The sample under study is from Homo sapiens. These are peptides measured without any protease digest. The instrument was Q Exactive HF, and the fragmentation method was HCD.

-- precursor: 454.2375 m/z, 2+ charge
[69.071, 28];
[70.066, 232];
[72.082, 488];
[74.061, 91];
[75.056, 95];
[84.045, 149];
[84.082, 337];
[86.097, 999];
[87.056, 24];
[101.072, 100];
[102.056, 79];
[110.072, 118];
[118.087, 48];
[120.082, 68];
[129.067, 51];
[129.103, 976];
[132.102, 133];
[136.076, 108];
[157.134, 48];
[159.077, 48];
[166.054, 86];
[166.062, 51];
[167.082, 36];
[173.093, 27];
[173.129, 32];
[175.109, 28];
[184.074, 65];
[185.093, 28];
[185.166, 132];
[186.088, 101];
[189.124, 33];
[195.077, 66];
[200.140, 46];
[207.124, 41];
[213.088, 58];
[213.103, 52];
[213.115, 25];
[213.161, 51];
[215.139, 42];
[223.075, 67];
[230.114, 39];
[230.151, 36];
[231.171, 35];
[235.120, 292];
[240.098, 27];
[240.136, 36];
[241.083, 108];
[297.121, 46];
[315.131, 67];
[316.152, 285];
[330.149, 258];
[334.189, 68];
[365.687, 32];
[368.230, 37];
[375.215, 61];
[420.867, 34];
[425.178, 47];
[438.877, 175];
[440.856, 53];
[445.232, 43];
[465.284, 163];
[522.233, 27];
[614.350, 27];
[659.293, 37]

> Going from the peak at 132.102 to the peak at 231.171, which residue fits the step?
A difference of 99.069 is observed; it matches valine (V), residue mass 99.068.

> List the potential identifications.
QEGQPHVL
Certainty: 99%

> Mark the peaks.
86.097 -> imm(L/I); 72.082 -> imm(V); 235.120 -> internal PH; 330.149 -> b(6)-H2O++; 70.066 -> imm(P); 465.284 -> y(4)+; 84.045 -> imm(E-H2O); 132.102 -> y(1)+; 110.072 -> imm(H); 241.083 -> b(2)-NH3+; 186.088 -> internal GQ; 101.072 -> a(1)+; 102.056 -> imm(E); 334.189 -> internal PHV; 315.131 -> b(3)+; 213.161 -> y(2)-H2O+; 425.178 -> b(4)-H2O+; 297.121 -> b(3)-H2O+; 445.232 -> parent-H2O++; 207.124 -> internal PH-CO; 230.114 -> a(2)+; 659.293 -> b(6)-H2O+; 368.230 -> y(3)+; 231.171 -> y(2)+; 522.233 -> b(5)-H2O+; 240.098 -> b(2)-H2O+